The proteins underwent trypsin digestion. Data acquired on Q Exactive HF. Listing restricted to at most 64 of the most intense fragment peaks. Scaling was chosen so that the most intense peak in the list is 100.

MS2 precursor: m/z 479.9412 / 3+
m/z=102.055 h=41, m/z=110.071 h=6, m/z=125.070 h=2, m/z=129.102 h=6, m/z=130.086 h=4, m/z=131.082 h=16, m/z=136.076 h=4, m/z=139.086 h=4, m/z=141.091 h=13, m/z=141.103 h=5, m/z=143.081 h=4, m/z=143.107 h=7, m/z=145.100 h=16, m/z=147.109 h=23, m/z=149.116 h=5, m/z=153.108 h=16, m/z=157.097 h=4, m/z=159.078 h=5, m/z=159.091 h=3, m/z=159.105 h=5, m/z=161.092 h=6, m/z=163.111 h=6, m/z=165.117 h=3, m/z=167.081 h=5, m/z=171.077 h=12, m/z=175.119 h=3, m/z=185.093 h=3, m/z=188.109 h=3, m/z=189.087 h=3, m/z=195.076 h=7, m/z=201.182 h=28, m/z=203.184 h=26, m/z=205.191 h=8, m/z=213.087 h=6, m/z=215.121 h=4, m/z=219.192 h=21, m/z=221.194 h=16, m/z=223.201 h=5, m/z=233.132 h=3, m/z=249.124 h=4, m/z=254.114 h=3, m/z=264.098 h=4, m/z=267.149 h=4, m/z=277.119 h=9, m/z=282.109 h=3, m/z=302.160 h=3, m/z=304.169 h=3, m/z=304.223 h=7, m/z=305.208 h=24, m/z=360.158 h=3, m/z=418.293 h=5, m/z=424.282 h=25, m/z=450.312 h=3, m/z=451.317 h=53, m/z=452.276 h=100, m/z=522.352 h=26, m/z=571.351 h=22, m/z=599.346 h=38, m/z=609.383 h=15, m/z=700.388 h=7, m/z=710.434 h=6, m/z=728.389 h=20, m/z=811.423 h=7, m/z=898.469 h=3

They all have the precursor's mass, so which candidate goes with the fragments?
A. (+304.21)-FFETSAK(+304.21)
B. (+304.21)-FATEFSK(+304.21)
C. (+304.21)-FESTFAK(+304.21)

Chosen: A ((+304.21)-FFETSAK(+304.21)).

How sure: 99%
Ions assigned: 452.276 -> b1; 451.317 -> y1; 102.055 -> E immonium; 599.346 -> b2; 522.352 -> y2; 424.282 -> a1; 305.208 -> whole tag; 571.351 -> a2; 728.389 -> b3; 609.383 -> y3; 171.077 -> internal TS-H2O; 277.119 -> internal FE; 700.388 -> a3; 811.423 -> b4-H2O; 710.434 -> y4; 161.092 -> internal TS-CO; 249.124 -> internal FE-CO; 189.087 -> internal TS